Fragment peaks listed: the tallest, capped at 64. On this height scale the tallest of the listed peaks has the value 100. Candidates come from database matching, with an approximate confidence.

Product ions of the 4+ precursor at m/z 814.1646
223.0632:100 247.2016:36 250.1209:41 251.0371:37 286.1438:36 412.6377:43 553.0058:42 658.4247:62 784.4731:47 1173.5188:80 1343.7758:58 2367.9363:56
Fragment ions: 658.42 y7 | 1343.78 y13 | 286.14 b3 +DGI | 1173.52 b10
Putative peptide: DGIELQDRDMLANYIYNELTLDGVKGIGK (60%); alternatively anything else (40%)
Neutral mass: 3252.629 Da

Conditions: Taxonomy: Nitrososphaera viennensis EN76. Biomass filtered, bead-beating lysis, TRIzol protein extraction, methanol/acetone wash, in-solution Lys-C/trypsin digestion, desalting; 0.5 µg peptides on EASY-Spray C18, label-free DDA HCD on Q Exactive Plus. Recorded for this sample: strain: EN76; material: cells; treatment: copper limitation (TETA chelator); time: 13 days; extract: TRIzol protein extract. Cleaved with trypsin. Analysis was carried out on Q Exactive Plus. The peak lists were processed by MaxQuant, which moves fragments of known charge to their 1+ m/z.